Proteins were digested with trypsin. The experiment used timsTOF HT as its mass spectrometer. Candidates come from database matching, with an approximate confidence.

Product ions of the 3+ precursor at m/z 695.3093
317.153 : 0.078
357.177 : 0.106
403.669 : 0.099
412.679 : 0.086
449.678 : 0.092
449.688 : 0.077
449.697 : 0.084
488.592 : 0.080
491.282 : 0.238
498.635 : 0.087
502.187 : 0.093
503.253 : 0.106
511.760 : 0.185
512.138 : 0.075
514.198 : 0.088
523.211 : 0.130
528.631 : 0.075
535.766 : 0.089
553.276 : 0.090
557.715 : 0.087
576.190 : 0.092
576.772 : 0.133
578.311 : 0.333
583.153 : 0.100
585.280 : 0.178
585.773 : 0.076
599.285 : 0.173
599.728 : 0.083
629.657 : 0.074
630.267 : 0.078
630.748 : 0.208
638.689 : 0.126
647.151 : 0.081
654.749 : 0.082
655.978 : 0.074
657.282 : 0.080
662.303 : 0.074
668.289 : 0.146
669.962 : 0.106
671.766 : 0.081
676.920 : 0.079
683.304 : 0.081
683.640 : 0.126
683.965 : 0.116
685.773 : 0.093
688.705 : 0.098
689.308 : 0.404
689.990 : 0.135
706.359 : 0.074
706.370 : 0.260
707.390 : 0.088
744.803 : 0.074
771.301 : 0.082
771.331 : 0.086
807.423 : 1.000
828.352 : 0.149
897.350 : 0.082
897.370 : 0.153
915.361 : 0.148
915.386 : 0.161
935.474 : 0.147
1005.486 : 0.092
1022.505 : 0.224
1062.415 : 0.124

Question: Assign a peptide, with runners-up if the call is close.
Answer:
1) TPASGANGDGSM[Oxidation]SQTQSGSTVK (0.99)

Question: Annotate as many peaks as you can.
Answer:
b4 357.177
y5 491.282
y10-NH3^2 503.253
y10^2 511.760
y11-CH4SO^2 553.276
y11-NH3^2 576.772
y6 578.311
y11^2 585.280
b7 599.285
p-H2O^3 689.308
y7 706.370
b9 771.331
y8 807.423
b10 828.352
b11-H2O 897.370
b11 915.386
y9 935.474
y10-NH3 1005.486
y10 1022.505
b12 1062.415

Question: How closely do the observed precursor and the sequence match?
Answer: A theoretical m/z of 695.3114 puts the error at -3.0 ppm.

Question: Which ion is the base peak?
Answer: The ion y8 accounts for m/z 807.423: the last 8 residues (TQSGSTVK), charge 1+.